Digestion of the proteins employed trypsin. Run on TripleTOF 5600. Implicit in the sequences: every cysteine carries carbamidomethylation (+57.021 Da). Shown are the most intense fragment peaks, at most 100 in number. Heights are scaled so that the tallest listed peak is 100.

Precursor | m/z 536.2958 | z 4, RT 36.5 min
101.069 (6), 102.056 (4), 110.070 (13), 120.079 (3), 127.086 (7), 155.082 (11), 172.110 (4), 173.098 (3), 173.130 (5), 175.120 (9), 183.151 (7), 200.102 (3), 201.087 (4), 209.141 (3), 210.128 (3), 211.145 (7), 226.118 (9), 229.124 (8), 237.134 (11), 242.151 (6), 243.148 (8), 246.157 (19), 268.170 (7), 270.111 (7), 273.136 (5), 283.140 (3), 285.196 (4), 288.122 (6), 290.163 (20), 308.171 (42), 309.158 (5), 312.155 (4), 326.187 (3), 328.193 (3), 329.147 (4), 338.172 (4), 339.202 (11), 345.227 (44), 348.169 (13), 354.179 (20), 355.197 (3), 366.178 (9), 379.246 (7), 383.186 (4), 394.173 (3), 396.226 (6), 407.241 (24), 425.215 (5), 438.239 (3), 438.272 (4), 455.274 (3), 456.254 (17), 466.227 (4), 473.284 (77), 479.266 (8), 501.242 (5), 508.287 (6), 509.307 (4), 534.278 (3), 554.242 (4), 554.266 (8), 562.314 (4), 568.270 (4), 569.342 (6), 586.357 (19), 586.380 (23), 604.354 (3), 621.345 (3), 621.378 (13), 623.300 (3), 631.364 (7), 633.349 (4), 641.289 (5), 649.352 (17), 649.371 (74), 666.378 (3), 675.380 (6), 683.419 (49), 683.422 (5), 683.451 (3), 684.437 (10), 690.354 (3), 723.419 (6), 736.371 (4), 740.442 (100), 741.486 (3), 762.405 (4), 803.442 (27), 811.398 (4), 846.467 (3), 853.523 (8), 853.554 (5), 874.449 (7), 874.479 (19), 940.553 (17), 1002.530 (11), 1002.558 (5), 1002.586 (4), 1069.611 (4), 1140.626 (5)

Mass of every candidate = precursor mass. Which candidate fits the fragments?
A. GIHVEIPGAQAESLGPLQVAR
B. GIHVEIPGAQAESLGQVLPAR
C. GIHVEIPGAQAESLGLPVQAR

Best fit: A
Count of matched b and y ions: 17 for A, 15 for B and 15 for C.

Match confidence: 99%
Explained peaks:
102.06	E immonium
110.07	H immonium
127.09	PG-CO internal
155.08	PG internal
172.11	AQ-CO internal
175.12	y1
183.15	IP-CO internal
200.10	AQ internal
201.09	AE internal
209.14	HV-CO internal
211.15	IP internal
226.12	PGA internal
237.13	HV internal
242.15	LQ internal
246.16	y2
270.11	AES-H2O internal
288.12	AES internal
290.16	b3-H2O
308.17	b3
328.19	y3-NH3
329.15	QAE internal
339.20	PLQ internal
345.23	y3
348.17	HVE-H2O internal
354.18	PGAQ internal
355.20	SLGP internal
366.18	HVE internal
379.25	a4
396.23	GPLQ internal
407.24	b4
425.22	PGAQA internal
438.27	PLQV internal
455.27	y4-H2O
456.25	y4-NH3
473.28	y4
509.31	PLQVA internal
562.31	y11-NH3²⁺
569.34	y5-NH3
586.36	y5
631.36	b6-H2O
649.37	b6
683.42	y6
690.35	y14-NH3²⁺
723.42	y7-NH3
740.44	y7
803.44	b8
853.52	y8
874.48	b9
940.55	y9
1002.53	b10
1069.61	y10
1140.63	y11